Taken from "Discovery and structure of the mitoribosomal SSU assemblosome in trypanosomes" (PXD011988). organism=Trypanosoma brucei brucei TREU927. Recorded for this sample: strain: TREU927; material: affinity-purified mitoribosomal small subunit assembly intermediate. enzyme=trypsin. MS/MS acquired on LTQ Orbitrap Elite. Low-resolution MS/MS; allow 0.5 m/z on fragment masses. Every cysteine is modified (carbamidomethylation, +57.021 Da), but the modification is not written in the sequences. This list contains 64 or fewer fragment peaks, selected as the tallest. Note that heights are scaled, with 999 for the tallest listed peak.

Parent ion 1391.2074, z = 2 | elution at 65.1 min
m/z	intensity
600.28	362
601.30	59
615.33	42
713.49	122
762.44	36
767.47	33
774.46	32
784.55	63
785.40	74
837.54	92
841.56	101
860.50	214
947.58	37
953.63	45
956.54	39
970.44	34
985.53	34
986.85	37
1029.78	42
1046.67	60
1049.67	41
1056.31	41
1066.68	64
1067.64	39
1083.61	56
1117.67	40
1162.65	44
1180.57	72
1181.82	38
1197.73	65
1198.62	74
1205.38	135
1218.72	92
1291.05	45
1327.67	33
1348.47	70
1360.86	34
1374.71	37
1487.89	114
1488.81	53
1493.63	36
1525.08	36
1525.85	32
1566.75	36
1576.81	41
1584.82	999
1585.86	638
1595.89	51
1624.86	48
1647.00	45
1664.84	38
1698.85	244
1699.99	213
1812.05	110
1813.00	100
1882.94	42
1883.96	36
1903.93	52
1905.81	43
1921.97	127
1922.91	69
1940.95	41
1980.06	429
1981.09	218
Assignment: EIASNSSLPALNPPGDTASVFIPDVNR
Est. probability: 90%
Modified residues: none | Elemental formula: C121H193N33O42 | Taxon: Trypanosoma brucei | Order not shown by the fragments: E1-L8, P14-D16, S19-V20, P23-R27
Annotated peaks:
600.28	362	y(5)
601.30	59	y(5) M+1
615.33	42	none
713.49	122	y(6)
762.44	36	none
767.47	33	none
774.46	32	a(8)
784.55	63	none
785.40	74	b(8)-17
837.54	92	none
841.56	101	none
860.50	214	y(7)
947.58	37	none
953.63	45	b(10)-17
956.54	39	none
970.44	34	b(10)
985.53	34	none
986.85	37	none
1029.78	42	none
1046.67	60	y(9)
1049.67	41	none
1056.31	41	none
1066.68	64	b(11)-17
1067.64	39	b(11)-17 M+1
1083.61	56	b(11)
1117.67	40	y(10)
1162.65	44	none
1180.57	72	b(12)-17
1181.82	38	none
1197.73	65	b(12)
1198.62	74	none
1205.38	135	none
1218.72	92	y(11)
1291.05	45	none
1327.67	33	none
1348.47	70	none
1360.86	34	none
1374.71	37	b(14)-17
1487.89	114	y(14)
1488.81	53	y(14) M+1
1493.63	36	none
1525.08	36	none
1525.85	32	none
1566.75	36	y(15)-18
1576.81	41	none
1584.82	999	y(15)
1585.86	638	y(15) M+1
1595.89	51	none
1624.86	48	none
1647.00	45	none
1664.84	38	b(17)
1698.85	244	y(16)
1699.99	213	y(16) M+1
1812.05	110	y(17)
1813.00	100	y(17) M+1
1882.94	42	y(18)
1883.96	36	y(18) M+1
1903.93	52	b(20)-18
1905.81	43	none
1921.97	127	b(20)
1922.91	69	b(20) M+1
1940.95	41	none
1980.06	429	y(19)
1981.09	218	y(19) M+1